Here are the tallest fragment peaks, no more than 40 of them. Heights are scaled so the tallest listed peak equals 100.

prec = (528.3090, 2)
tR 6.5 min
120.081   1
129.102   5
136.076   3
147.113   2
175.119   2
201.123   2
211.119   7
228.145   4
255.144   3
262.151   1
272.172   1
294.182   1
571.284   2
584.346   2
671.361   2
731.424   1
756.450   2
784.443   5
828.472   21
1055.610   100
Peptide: ARPFQALPR
ID confidence: firm
Precursor error: -0.1 ppm
Matched intensity: 90%
Backbone bonds with an ion: 6 of 8
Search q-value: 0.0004
Order not fixed by the main ion series: A1-R2, Q5-A6
Peaks accounted for: 120.08 imm F, 175.12 y1, 211.12 b2-NH3, 228.15 b2, 255.14 y2-NH3, 272.17 y2, 584.35 y5, 671.36 b6, 731.42 y6, 756.45 a7, 784.44 b7, 828.47 y7, 1055.61 prec

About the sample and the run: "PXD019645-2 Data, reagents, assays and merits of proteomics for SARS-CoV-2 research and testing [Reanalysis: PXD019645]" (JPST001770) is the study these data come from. The proteins had been digested by trypsin. Which instrument? Orbitrap Fusion Lumos.